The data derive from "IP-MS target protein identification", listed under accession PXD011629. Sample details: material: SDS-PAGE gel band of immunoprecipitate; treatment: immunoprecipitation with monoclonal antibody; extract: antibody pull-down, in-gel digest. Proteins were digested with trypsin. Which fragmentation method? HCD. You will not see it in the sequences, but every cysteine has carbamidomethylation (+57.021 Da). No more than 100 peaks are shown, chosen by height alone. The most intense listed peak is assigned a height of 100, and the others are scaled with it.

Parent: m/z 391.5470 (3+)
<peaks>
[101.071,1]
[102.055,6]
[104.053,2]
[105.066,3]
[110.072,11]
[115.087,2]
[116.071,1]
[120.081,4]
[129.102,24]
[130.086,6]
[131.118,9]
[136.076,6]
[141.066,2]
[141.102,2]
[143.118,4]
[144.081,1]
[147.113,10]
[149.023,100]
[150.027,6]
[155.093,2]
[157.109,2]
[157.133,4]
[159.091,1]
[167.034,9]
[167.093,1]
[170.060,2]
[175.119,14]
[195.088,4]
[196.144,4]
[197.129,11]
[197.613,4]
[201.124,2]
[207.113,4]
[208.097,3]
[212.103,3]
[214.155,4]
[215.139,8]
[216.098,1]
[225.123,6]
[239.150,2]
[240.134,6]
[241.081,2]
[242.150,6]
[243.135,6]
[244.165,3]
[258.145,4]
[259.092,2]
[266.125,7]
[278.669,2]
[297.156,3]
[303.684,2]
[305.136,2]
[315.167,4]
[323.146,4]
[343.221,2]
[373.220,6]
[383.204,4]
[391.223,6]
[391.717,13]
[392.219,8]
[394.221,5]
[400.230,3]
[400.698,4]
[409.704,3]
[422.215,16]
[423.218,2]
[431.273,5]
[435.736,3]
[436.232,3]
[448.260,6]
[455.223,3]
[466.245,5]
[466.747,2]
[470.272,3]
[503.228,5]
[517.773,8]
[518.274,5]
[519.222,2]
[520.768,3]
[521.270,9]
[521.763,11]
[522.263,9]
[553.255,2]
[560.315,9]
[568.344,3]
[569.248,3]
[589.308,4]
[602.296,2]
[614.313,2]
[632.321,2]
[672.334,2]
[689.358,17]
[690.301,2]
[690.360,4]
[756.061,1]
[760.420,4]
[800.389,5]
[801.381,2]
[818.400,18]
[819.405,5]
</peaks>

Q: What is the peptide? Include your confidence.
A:
1. LQLEEERQK: firm

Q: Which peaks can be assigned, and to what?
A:
m/z 101.071: imm Q
m/z 102.055: imm E
m/z 129.102: y1-H2O
m/z 130.086: y1-NH3
m/z 147.113: y1
m/z 214.155: a2
m/z 225.123: b2-NH3
m/z 242.150: b2
m/z 258.145: y2-NH3
m/z 400.698: y6-H2O²⁺
m/z 409.704: y6²⁺
m/z 431.273: y3
m/z 466.245: y7²⁺
m/z 466.747: y7²⁺ iso1
m/z 521.270: y8-H2O²⁺
m/z 521.763: y8-NH3²⁺
m/z 522.263: y8-NH3²⁺ iso1
m/z 560.315: y4
m/z 672.334: y5-NH3
m/z 689.358: y5
m/z 690.360: y5 iso1
m/z 800.389: y6-H2O
m/z 801.381: y6-NH3
m/z 818.400: y6
m/z 819.405: y6 iso1

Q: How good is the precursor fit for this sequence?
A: The calculated value is m/z 391.5472, and the resulting error is -0.5 ppm.

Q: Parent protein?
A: Leucine-rich repeat flightless-interacting protein 2 (LRRFIP2, Q9Y608, Homo sapiens), residues 589 to 597.

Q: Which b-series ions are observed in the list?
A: b2.

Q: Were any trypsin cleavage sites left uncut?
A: 1, C-terminal to R7.